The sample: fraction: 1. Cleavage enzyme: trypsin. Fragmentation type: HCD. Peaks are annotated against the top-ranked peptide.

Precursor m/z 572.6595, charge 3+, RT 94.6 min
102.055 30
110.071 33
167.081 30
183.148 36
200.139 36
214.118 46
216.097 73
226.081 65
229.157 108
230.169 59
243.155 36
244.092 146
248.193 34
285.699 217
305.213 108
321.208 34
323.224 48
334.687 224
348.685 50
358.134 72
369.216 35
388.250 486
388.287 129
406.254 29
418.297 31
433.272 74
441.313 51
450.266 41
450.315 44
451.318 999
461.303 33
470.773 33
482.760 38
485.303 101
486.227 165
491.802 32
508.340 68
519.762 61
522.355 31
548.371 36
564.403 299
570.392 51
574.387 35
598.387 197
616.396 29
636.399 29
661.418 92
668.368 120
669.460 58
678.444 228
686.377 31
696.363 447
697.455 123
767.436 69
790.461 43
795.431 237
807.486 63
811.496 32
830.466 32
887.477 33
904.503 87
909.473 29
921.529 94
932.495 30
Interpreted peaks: {"451.318": "y1 +K[+304.2071]", "564.403": "y2 +L", "678.444": "y3 +N", "807.486": "y4 +E", "921.529": "y5 +N", "486.227": "b1 +[+304.2071]-T[+79.9663]", "696.363": "b3 +PL", "795.431": "b4 +V", "909.473": "b5 +N", "661.418": "y3-NH3", "790.461": "y4-NH3", "904.503": "y5-NH3", "485.303": "b2-H3PO4", "598.387": "b3-H3PO4", "697.455": "b4-H3PO4", "811.496": "b5-H3PO4", "668.368": "a3", "767.436": "a4", "214.118": "int(VN)", "216.097": "int(NE-CO)", "226.081": "int(NE-H2O)", "244.092": "int(NE)", "358.134": "int(NEN)", "102.055": "imm E", "305.213": "tag ion"}
Assignment: [+304.2071]-T[+79.9663]PLVNENLK[+304.2071], secure
Molecular formula: C61[13C]14H129N14[15N]4O24P; Theoretical neutral mass: 1714.9516 Da; Matched intensity: 61%; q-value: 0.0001; Neutral mass: 1714.957 Da